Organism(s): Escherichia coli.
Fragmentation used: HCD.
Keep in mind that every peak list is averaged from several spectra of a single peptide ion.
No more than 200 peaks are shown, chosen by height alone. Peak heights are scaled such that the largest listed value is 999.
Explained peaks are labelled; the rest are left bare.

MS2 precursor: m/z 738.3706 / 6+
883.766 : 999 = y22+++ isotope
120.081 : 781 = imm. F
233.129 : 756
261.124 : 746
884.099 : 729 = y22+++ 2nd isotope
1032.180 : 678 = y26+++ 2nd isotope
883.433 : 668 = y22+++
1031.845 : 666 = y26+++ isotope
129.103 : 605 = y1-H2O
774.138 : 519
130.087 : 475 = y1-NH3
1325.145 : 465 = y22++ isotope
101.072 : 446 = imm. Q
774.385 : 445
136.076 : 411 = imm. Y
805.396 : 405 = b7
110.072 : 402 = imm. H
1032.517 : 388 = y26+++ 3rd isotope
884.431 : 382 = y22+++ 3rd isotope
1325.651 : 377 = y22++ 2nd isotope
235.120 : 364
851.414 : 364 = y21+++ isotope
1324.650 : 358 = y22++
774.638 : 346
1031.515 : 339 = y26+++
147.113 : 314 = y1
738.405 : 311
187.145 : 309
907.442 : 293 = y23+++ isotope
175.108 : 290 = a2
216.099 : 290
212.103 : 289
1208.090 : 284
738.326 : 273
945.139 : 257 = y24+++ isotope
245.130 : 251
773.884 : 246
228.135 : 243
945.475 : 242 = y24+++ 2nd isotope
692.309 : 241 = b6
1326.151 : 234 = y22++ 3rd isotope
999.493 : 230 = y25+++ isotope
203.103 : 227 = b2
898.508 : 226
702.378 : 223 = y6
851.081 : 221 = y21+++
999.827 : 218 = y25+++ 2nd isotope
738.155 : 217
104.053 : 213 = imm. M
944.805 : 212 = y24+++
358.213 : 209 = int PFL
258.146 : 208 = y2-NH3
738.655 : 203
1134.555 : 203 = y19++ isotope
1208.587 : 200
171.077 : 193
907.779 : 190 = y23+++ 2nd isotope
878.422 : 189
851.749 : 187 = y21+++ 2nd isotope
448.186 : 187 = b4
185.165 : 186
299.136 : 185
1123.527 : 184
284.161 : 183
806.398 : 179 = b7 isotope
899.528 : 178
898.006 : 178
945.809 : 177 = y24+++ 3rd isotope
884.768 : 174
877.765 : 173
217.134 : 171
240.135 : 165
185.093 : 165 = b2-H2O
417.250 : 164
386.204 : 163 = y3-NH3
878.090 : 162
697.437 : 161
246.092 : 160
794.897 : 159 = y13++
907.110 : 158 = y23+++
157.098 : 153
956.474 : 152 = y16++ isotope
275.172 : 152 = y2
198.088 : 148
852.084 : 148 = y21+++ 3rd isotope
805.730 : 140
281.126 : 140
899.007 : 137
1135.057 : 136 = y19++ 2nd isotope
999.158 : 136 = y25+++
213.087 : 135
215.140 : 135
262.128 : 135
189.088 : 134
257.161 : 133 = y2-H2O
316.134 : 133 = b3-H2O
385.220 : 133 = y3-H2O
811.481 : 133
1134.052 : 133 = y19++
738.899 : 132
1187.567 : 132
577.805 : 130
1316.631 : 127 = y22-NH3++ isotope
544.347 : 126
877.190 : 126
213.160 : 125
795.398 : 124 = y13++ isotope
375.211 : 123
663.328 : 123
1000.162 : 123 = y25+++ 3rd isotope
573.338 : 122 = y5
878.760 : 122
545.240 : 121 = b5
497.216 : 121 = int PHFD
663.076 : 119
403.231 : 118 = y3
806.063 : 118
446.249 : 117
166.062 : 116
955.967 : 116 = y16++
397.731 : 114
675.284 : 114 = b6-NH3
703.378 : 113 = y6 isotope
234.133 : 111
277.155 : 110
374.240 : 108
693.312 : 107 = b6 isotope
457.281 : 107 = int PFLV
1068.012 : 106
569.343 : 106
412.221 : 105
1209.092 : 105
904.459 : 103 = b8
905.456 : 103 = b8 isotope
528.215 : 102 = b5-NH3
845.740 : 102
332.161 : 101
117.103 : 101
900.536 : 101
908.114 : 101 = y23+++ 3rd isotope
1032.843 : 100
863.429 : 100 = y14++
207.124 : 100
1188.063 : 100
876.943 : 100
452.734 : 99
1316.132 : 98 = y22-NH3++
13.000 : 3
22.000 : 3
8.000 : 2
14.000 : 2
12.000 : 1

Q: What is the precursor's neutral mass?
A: By the relation M = (m/z − 1.00728) × 6, M is 4424.180 Da.

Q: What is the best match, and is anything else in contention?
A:
  TTMNPFLVQSTLPYLAPHFDQIANHHYRPAFDEGIQQK (confidence 99%)

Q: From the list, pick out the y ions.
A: y1, y2, y3, y5, y6, y13, y14, y16, y19, y21, y22, y23, y24, y25 and y26.

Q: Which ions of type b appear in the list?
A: b2, b4, b5, b6, b7 and b8.

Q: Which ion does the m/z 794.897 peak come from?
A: That's y13++ at m/z 794.897, in other words the last 13 residues (HYRPAFDEGIQQK), charge 2+.